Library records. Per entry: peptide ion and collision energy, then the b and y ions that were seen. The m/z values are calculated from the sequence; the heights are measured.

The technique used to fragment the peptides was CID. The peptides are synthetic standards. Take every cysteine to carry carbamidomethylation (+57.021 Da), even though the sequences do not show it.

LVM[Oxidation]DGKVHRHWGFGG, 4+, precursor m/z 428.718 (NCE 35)
> 133.061 18 y2
> 213.160 57 b2
> 280.129 11 y3
> 299.493 3 b8+++
> 337.151 7 y4
> 360.195 45 b3
> 380.207 7 b7++
> 394.209 11 y10+++
> 397.213 51 b10+++
> 408.699 14 y7++
> 413.216 999 y11+++
> 451.558 13 y12+++
> 459.240 54 b11+++
> 475.222 161 b4
> 477.228 23 y8++
> 478.247 64 b12+++
> 500.570 999 y13+++
> 523.230 26 y5
> 527.270 169 b13+++
> 533.593 977 y14+++
> 546.277 272 b14+++
> 590.810 3 y10++
> 595.317 10 b10++
> 619.320 18 y11++
> 660.289 6 y6
> 660.339 6 b6
> 676.834 41 y12++
> 688.356 2 b11++
> 716.867 19 b12++
> 750.352 11 y13++
> 759.407 1 b7
> 816.390 1 y7
> 896.466 1 b8
> 953.449 1 y8

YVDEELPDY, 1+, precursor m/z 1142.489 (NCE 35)
> 378.166 34 b3
> 394.161 90 y3
> 507.209 151 b4
> 507.245 151 y4
> 636.251 95 b5
> 636.288 95 y5
> 749.335 999 b6
> 765.330 8 y6
> 846.388 32 b7
> 880.357 16 y7
> 961.415 79 b8
> 979.425 8 y8

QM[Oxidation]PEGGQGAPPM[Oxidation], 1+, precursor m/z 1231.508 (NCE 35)
> 360.159 323 y3
> 373.154 1 b3
> 431.196 13 y4
> 488.217 8 y5
> 502.197 5 b4
> 559.218 1 b5
> 616.240 29 b6
> 616.276 29 y6
> 673.297 9 y7
> 730.319 33 y8
> 744.298 78 b7
> 801.320 48 b8
> 859.361 1 y9
> 872.357 999 b9
> 956.414 477 y10
> 969.409 37 b10
> 1066.462 19 b11
> 1103.450 36 y11

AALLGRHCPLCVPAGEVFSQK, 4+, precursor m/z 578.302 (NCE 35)
> 240.482 3 b7+++
> 255.140 22 y4++
> 256.166 2 b3
> 275.171 4 y2
> 291.690 1 b6++
> 293.825 1 b8+++
> 304.674 63 y5++
> 326.176 1 b9+++
> 360.219 12 b7++
> 362.203 86 y3
> 363.871 3 b10+++
> 369.195 14 y6++
> 369.250 14 b4
> 397.706 58 y7++
> 417.215 60 b11+++
> 426.271 4 b5
> 433.224 2 y8++
> 440.235 6 b8++
> 450.237 73 b12+++
> 481.751 410 y9++
> 482.588 248 b13+++
> 509.272 459 y4
> 525.275 94 b15+++
> 531.285 7 y10++
> 545.303 13 b10++
> 568.289 130 b16+++
> 582.372 1 b6
> 608.340 167 y5
> 611.300 2 y11++
> 625.318 107 b11++
> 647.986 6 y17+++
> 674.852 950 b12++
> 679.345 38 b19+++
> 685.680 7 y18+++
> 716.369 13 y13++
> 719.431 4 b7
> 722.031 13 b20+++
> 723.375 12 y19+++
> 723.379 12 b13++
> 737.383 36 y6
> 758.897 380 b14++
> 787.408 188 b15++
> 794.404 156 y7
> 796.384 17 y14++
> 851.929 999 b16++
> 865.441 36 y8
> 879.462 4 b8
> 901.464 189 b17++
> 962.494 75 y9
> 971.475 1 y17++
> 974.998 3 b18++
> 976.515 1 b9
> 1061.563 1 y10
> 1082.543 1 b20++
> 1089.599 1 b10
> 1249.629 1 b11
> 1348.698 1 b12

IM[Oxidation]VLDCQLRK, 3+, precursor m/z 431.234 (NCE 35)
> 147.113 13 y1
> 152.111 1 y2++
> 208.653 4 y3++
> 261.127 137 b2
> 303.214 16 y2
> 352.697 403 y5++
> 360.195 48 b3
> 410.211 537 y6++
> 416.298 50 y3
> 466.753 174 y7++
> 473.279 21 b4
> 516.287 999 y8++
> 544.357 20 y4
> 573.294 48 b9++
> 588.306 97 b5
> 589.805 655 y9++
> 704.387 17 y5
> 748.337 3 b6
> 819.414 10 y6
> 876.395 3 b7
> 932.498 2 y7
> 1031.567 1 y8

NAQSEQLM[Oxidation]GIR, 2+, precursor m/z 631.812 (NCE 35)
> 175.119 1 y1
> 186.087 21 b2
> 288.203 67 y2
> 303.176 2 y5++
> 314.146 189 b3
> 345.224 490 y3
> 367.205 38 y6++
> 401.178 97 b4
> 475.242 20 y8++
> 492.260 373 y4
> 530.221 359 b5
> 539.271 669 y9++
> 574.790 220 y10++
> 605.344 488 y5
> 658.279 94 b6
> 733.403 367 y6
> 771.363 146 b7
> 862.445 307 y7
> 918.399 258 b8
> 949.477 999 y8
> 975.420 36 b9
> 1077.536 202 y9
> 1088.504 480 b10
> 1148.573 6 y10

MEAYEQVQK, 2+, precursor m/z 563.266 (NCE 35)
> 261.090 348 b2
> 275.171 34 y2
> 316.174 1 y5++
> 332.127 218 b3
> 374.240 50 y3
> 397.706 7 y6++
> 433.224 24 y7++
> 495.191 67 b4
> 497.746 22 y8++
> 502.298 116 y4
> 624.233 39 b5
> 631.341 280 y5
> 752.292 40 b6
> 794.404 360 y6
> 851.360 66 b7
> 865.441 999 y7
> 979.419 125 b8
> 994.484 122 y8